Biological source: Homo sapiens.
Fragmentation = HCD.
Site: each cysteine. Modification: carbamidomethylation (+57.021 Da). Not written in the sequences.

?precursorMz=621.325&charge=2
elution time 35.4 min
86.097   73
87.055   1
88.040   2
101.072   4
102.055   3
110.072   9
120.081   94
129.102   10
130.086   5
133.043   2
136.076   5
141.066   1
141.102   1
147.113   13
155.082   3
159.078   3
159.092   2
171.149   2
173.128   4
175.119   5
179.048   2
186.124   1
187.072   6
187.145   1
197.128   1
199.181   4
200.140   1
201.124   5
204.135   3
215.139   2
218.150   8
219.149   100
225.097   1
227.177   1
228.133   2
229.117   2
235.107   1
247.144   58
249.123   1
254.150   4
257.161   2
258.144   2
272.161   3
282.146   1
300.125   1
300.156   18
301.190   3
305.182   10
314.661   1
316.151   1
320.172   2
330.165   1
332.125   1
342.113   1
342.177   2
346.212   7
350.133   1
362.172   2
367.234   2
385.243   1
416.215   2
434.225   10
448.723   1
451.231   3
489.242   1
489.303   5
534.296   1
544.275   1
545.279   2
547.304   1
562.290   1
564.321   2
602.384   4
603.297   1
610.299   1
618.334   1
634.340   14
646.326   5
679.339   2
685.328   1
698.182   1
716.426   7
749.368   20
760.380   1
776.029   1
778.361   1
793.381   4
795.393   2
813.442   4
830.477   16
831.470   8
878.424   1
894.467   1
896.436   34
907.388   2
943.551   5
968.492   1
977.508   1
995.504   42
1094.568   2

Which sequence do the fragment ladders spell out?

A precursor at m/z 621.325 with charge 2+ means a neutral mass of 1240.635 Da.

y ions in order from the C-terminus, measured from water plus a proton (19.018):
y1 147.113: +128.095 = K
y2 218.150: +71.037 = A
y3 305.182: +87.032 = S
y4 434.225: +129.043 = E
y5 547.304: +113.079 = L/I
y6 634.340: +87.036 = S
y7 749.368: +115.028 = D
y8 896.436: +147.068 = F
y9 995.504: +99.068 = V
y10 1094.568: +99.064 = V
From the last y ion up to MH+: 147.07 = F

b ladder (N-terminus first), start = proton (1.007):
b2 247.144: +246.137 = a gap, perhaps F + V
b3 346.212: +99.068 = V

The matched peptide reads FVVFDSIESAK and has a calculated mass of 1240.634 Da. The masses do not tell L from I, so that choice is not read from the ladders.

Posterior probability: 0.99
Peak annotations:
a2: 219.149
imm F: 120.081
imm L/I: 86.097
b2: 247.144
y9: 995.504
y8: 896.436
y7: 749.368
y6: 634.340
y1: 147.113
y1-18: 129.102
y3: 305.182
y4: 434.225
y2: 218.150
b3: 346.212
y1-17: 130.086
y2-17: 201.124
imm E: 102.055
int SA: 159.078
y10: 1094.568
imm D: 88.040
int VFD: 362.172
y4-18: 416.215
y8-18: 878.424
int FDS: 350.133
int SA-18: 141.066
y2-18: 200.140
y5: 547.304
y8^2+: 448.723
int DSI: 316.151
int SIE: 330.165
int FDS-18: 332.125